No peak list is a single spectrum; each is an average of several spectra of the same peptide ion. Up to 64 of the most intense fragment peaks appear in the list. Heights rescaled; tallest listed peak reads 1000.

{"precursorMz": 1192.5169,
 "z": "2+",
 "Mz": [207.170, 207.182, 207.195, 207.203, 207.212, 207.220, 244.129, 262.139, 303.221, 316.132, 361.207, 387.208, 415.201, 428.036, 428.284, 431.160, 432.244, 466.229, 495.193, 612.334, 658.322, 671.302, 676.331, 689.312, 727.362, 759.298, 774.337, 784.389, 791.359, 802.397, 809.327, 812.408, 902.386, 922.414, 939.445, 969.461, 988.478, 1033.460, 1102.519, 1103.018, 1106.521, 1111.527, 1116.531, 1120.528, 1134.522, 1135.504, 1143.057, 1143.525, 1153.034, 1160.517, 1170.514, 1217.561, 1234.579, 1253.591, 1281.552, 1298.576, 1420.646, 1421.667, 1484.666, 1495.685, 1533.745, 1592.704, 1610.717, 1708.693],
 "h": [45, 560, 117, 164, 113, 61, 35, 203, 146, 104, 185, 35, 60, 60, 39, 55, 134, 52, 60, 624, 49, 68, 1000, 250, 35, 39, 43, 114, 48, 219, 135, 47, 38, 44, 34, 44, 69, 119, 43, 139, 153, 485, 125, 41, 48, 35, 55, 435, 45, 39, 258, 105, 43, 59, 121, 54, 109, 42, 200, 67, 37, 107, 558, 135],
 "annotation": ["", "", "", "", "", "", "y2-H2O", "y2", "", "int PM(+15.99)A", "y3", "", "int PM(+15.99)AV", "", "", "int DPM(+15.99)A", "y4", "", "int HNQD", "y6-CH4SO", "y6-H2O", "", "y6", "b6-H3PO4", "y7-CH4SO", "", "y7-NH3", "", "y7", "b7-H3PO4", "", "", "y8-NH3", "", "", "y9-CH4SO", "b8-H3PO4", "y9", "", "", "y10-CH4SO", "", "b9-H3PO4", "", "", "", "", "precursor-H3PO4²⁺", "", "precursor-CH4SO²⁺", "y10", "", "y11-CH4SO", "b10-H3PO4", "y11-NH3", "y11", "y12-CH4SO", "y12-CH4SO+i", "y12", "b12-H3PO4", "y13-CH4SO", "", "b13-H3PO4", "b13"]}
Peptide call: ITES(+79.97)EFLWQHNQDPM(+15.99)AVDK
Match probability: 60%
Other contenders: IT(+79.97)ESEFLWQHNQDPM(+15.99)AVDK [40%]
Localization is not certain.
From protein: Transaldolase B (talB, P0A870) | Position in protein: 276-294 | Taxon: Escherichia coli

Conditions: organism=Escherichia coli. Fragmented by HCD.